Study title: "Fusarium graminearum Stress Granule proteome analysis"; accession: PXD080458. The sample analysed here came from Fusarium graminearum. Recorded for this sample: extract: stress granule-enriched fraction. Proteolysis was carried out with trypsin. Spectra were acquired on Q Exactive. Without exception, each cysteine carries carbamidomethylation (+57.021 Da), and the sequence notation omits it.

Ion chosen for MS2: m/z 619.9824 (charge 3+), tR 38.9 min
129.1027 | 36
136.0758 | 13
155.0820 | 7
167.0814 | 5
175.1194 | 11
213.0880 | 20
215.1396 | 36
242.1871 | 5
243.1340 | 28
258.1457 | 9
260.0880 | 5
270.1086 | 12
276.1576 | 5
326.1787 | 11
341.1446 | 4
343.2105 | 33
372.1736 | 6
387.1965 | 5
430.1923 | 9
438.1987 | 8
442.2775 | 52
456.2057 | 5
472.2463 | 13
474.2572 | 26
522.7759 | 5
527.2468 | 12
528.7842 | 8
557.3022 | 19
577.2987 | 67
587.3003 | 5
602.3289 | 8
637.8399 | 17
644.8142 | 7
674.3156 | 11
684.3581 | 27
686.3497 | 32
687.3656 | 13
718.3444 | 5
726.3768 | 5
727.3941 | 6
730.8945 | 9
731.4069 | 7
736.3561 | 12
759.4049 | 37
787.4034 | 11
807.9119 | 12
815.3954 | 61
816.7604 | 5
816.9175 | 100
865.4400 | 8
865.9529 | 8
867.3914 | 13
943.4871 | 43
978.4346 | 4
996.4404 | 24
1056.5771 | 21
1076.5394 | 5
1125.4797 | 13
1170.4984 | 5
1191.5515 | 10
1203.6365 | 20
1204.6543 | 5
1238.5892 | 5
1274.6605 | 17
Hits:
1. AGPN(deam)GSVAFLKEEDVPAR 0.99
Calculated mass: 1856.9268 Da
Explained intensity: 64%
Bond coverage: 15 of 17
Organism: Gibberella zeae
Stretches of unproven order: A1-G2, P16-A17
Assigned peaks: y_1 = 175.1194 | y_3 = 343.2105 | y_4 = 442.2775 | y_5 = 557.3022 | y_6 = 686.3497 | y_7 = 815.3954 | y_8 = 943.4871 | y_8++ = 472.2463 | y_9 = 1056.5771 | y_9++ = 528.7842 | y_10 = 1203.6365 | y_10++ = 602.3289 | y_11 = 1274.6605 | y_11++ = 637.8399 | y_12++ = 687.3656 | y_13++ = 730.8945 | y_14++ = 759.4049 | y_15++ = 816.9175 | y_16++ = 865.4400 | y_16+++ = 577.2987 | b_4 = 341.1446 | y_3-NH3 = 326.1787 | y_15-H2O++ = 807.9119 | GP internal = 155.0820 | PN(deam) internal = 213.0880 | LK internal = 242.1871 | KE internal = 258.1457 | N(deam)GS internal = 260.0880 | GPN(deam) internal = 270.1086 | PN(deam)GSVA internal = 527.2468